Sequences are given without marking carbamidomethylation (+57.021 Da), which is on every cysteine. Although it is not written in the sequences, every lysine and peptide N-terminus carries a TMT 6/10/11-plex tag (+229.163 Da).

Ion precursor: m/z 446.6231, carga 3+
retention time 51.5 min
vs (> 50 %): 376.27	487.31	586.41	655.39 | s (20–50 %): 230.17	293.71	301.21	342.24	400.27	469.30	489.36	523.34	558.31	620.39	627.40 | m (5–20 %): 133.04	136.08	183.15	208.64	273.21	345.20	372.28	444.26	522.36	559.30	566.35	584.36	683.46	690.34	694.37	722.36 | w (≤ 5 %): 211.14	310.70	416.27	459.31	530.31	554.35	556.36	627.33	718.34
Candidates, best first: {"AVSPAPPIK": "very strong"}
Formula: C57[13C]8H110N12[15N]2O15
Monoisotopic mass: 1336.8484 Da
Mass error: -0.7 ppm
Share of listed intensity explained: 77%
Bonds covered: 8 of 8
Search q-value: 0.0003
Measured neutral mass: 1336.847 Da
Order taken from the database: none
Fragment matches: 586.41 y3+ | 376.27 y1+ | 487.31 b3+ | 655.39 b5+ | 342.24 y4++ | 293.71 y3++ | 627.40 a5+ | 489.36 y2+ | 469.30 b3-H2O+ | 400.27 b2+ | 230.17 tag ion | 301.21 b1+ | 683.46 y4+ | 183.15 internal PI-CO | 273.21 a1+ | 372.28 a2+ | 566.35 b4-H2O+ | 584.36 b4+ | 459.31 a3+ | 211.14 internal PI | 556.36 a4+

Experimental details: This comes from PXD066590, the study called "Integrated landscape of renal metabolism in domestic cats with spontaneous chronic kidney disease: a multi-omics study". The sample originates from Felis catus. The protease used was trypsin. The instrument used was Orbitrap Fusion Lumos.